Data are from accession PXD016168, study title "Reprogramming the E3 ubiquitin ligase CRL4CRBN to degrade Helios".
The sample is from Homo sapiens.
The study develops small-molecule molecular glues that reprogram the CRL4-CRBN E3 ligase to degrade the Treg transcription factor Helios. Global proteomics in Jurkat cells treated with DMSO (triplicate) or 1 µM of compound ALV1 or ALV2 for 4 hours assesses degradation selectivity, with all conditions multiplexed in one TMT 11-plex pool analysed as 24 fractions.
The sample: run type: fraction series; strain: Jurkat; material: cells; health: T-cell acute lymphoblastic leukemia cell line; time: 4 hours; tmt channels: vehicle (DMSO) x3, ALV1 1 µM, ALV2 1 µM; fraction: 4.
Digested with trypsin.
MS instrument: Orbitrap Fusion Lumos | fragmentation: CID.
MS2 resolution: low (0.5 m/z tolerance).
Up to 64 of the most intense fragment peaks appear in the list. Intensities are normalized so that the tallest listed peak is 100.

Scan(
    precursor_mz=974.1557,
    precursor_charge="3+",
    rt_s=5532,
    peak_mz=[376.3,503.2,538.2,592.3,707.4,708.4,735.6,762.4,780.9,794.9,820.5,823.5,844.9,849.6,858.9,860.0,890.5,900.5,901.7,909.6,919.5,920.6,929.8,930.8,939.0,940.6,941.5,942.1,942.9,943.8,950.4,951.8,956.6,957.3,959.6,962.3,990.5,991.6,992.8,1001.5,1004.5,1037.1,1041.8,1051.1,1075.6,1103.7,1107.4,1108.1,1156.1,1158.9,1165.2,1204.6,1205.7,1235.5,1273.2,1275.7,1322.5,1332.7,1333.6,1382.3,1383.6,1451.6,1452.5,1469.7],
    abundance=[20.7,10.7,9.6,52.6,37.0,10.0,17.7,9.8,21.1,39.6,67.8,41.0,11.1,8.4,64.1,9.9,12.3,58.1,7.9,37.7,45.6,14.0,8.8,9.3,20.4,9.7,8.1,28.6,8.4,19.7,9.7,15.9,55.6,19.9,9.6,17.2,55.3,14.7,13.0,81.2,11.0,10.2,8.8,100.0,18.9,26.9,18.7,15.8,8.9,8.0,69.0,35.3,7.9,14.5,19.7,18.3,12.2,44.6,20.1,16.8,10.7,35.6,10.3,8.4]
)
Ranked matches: {"[+229.1629]-SWTSAQNAC[+57.0215]SEHGATLAVIDSEK[+229.1629]": 0.99}
Precursor mass error: +0.5 ppm; Backbone bonds with an ion: 19 of 22; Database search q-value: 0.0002; Protein's organism: Homo sapiens; Observed mass: 2919.445 Da
Ion assignments: 376.3 [y1], 503.2 [b2], 592.3 [y3], 707.4 [y4], 708.4 [y4+i], 735.6 [y12²⁺], 762.4 [b5], 794.9 [b12²⁺], 820.5 [y5], 823.5 [b13²⁺], 858.9 [b14²⁺], 890.5 [b6], 900.5 [b15-H2O²⁺], 909.6 [b15²⁺], 919.5 [y6], 920.6 [y6+i], 990.5 [y7], 991.6 [y7+i], 1001.5 [b17²⁺], 1004.5 [b7], 1051.1 [b18²⁺], 1075.6 [b8], 1103.7 [y8], 1107.4 [b19²⁺], 1156.1 [b20-H2O²⁺], 1158.9 [y20²⁺], 1165.2 [b20²⁺], 1204.6 [y9], 1205.7 [y9+i], 1235.5 [b9], 1273.2 [b22²⁺], 1275.7 [y10], 1322.5 [b10], 1332.7 [y11], 1333.6 [y11+i], 1451.6 [b11], 1452.5 [b11+i], 1469.7 [y12]